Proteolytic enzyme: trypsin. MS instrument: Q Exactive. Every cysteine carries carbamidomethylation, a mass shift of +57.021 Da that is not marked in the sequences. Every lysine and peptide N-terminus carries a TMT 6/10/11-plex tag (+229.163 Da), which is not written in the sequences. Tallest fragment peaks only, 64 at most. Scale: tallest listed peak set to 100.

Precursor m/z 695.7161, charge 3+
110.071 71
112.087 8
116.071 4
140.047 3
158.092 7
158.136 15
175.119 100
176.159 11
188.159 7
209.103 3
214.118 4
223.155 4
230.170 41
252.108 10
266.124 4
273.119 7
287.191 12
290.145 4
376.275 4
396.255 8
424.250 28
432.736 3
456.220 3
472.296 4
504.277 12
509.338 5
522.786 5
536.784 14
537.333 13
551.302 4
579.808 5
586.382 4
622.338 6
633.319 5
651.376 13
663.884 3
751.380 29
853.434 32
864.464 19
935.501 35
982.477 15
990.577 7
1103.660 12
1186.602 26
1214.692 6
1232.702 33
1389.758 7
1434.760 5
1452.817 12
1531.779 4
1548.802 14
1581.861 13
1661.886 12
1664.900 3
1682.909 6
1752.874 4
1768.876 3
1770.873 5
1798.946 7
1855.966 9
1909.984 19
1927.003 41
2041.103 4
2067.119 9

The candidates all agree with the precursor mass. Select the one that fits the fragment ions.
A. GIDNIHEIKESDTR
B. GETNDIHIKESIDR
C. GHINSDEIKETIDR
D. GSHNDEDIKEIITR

Best fit: C
b and y ions matched in the spectrum: 3 for A, 5 for B, 20 for C and 3 for D.

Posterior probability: 99%
Explained peaks:
y1 +R	175.119
y2 +D	290.145
y4 +TI	504.277
y5 +E	633.319
y6 +K	990.577
y7 +I	1103.660
y8 +E	1232.702
y10 +SD	1434.760
y11 +N	1548.802
y12 +I	1661.886
y13 +H	1798.946
b1 +G	287.191
b2 +H	424.250
b3 +I	537.333
b4 +N	651.376
b6 +SD	853.434
b7 +E	982.477
b9 +IK	1452.817
b10 +E	1581.861
b11 +T	1682.909
y1-17	158.092
y2-17	273.119
y8-18	1214.692
y11-17	1531.779
b11-18	1664.900
a2	396.255
a3	509.338
immonium H	110.071
immonium R-17	112.087
cleaved tag	230.170